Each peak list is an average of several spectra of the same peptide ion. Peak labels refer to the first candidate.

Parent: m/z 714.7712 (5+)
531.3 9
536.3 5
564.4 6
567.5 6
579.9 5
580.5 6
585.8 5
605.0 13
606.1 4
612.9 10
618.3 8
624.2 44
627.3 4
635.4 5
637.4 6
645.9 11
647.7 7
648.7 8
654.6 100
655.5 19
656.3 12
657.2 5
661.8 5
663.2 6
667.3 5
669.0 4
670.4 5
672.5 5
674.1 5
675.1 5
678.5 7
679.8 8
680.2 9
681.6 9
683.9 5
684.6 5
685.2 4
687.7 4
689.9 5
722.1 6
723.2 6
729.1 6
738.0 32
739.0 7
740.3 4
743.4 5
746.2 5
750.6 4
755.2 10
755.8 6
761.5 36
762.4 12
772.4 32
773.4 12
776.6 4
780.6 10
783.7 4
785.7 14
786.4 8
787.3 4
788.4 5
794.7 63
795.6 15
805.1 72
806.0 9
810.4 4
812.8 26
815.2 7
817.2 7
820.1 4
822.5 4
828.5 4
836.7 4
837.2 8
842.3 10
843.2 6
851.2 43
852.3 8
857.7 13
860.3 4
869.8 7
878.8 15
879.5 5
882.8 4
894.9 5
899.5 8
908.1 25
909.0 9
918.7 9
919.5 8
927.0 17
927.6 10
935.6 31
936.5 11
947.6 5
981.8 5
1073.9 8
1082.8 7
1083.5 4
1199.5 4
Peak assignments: y7 772.4, y11^2+ 605.0, y12^2+ 654.6, y14^2+ 761.5, y16^2+ 878.8, y17^2+ 935.6, y17^3+ 624.2, b7 667.3, b15^2+ 794.7, b16^2+ 851.2, b17^2+ 908.1, b14^2+ or y20^3+ 738.0, y7 isotope 773.4
Possible identities:
1. LPLGNATQVQHLSDLLNM(ox)SDVVSLHVPENPSTK (confidence 0.99)
Chemical formula: C154H253N43O52S | Explained intensity: 40% | Bonds covered: 8 of 32 | Protein: D-3-phosphoglycerate dehydrogenase (serA, P0A9T0) | Residues whose order the peaks leave open: L1-T7, Q8-L15, M18-S19, D20-V21, S23-V26, P27-K33

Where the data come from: Sampled organism(s): Escherichia coli. The method of fragmentation was CID. Fragments were measured at unit resolution, so match them within 0.5 m/z.